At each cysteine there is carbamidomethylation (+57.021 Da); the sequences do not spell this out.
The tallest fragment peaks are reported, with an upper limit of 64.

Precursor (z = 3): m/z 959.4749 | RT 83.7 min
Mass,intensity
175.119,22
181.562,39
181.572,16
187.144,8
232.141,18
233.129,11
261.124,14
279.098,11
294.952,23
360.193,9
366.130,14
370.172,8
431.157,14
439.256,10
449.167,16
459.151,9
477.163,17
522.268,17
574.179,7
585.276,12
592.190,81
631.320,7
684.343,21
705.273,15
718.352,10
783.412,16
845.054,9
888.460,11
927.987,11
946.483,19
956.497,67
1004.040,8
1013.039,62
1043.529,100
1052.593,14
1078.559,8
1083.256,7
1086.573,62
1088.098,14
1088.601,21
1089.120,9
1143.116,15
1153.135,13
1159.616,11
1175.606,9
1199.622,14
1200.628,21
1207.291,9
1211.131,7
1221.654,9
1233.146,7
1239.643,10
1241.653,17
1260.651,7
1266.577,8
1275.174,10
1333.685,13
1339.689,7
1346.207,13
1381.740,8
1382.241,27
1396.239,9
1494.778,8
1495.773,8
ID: [Gln->pyro-Glu]-QDSYDLFLGGFRPHTASIK[Acetyl]SPFPDR 0.99
Error: +3.4 ppm
Share of listed intensity explained: 45%
Cleavages seen: 13 of 24
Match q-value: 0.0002
Protein's organism: Saccharomyces cerevisiae
Measured neutral mass: 2875.403 Da
Fragment ions: {"592.190": "b5+", "956.497": "y17++", "1013.039": "y18++", "1086.573": "y19++", "175.119": "y1+", "1200.628": "y21++", "477.163": "b4+", "449.167": "a4+", "705.273": "b6+", "1143.116": "y20++", "366.130": "DSY internal", "927.987": "y16++", "888.460": "y7+", "279.098": "YD internal", "1159.616": "y10+", "718.352": "y6+", "459.151": "b4-H2O+", "1495.773": "y13+ iso1", "1004.040": "y18-H2O++", "1494.778": "y13+", "370.172": "y3-NH3+", "574.179": "b5-H2O+", "1260.651": "y11+", "631.320": "y5+"}

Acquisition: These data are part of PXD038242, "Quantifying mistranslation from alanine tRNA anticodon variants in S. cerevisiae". The sample was prepared from Saccharomyces cerevisiae. Conditions of this sample: material: cells; medium: medium lacking leucine and uracil. The protease here was trypsin. For these measurements the instrument was Orbitrap Eclipse and fragmentation was done by HCD.